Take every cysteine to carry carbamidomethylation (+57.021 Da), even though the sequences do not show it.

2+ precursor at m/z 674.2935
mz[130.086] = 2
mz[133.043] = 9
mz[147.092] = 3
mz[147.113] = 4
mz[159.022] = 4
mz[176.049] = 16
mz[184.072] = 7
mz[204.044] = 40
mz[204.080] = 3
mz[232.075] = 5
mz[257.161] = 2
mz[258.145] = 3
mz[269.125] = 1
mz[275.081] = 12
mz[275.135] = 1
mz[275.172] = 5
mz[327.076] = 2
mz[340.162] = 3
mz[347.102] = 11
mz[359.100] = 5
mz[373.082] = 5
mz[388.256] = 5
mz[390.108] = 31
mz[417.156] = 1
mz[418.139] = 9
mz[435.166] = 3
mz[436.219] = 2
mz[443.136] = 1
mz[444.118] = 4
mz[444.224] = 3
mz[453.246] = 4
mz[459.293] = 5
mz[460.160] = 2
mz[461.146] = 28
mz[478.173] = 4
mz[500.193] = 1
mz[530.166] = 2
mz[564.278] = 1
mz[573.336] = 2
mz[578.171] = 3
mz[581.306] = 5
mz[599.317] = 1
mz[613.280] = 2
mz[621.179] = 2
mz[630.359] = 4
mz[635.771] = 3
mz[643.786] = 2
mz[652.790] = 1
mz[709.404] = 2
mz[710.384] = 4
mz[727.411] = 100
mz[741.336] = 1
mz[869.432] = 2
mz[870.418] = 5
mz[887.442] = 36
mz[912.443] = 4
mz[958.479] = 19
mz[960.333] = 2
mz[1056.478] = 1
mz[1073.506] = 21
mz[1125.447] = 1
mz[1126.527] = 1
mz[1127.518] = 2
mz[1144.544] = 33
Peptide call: [Carbamyl]-CADACPGNALQK [0.90]
Formula: C52H86N18O20S2
Mass error: +1.3 ppm
Share of listed intensity explained: 86%
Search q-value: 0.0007
Residues the ladder does not order: none
Marked peaks:
mz,ion
130.086,y1-NH3
133.043,Imm-C(cam)
147.113,y1
176.049,a1
204.044,b1
204.080,AC-CO internal
232.075,AC internal
257.161,y2-H2O
258.145,y2-NH3
269.125,PGN internal
275.081,b2
275.172,y2
340.162,PGNA internal
347.102,DAC internal
388.256,y3
390.108,b3
418.139,ADAC internal
443.136,b4-H2O
444.224,y8++
453.246,PGNAL internal
459.293,y4
461.146,b4
573.336,y5
581.306,PGNALQ internal
621.179,b5
630.359,y6
710.384,y7-NH3
727.411,y7
870.418,y8-NH3
887.442,y8
958.479,y9
960.333,b9
1056.478,y10-NH3
1073.506,y10
1126.527,y11-H2O
1127.518,y11-NH3
1144.544,y11

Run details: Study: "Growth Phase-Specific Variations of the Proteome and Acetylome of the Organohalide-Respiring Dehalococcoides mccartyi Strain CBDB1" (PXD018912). The sample was sourced from Dehalococcoides mccartyi CBDB1. The sample: strain: CBDB1; material: cells; medium: carbonate-buffered synthetic medium with acetate, hydrogen and 1,2,3-trichlorobenzene. Peptides were generated by digestion with trypsin.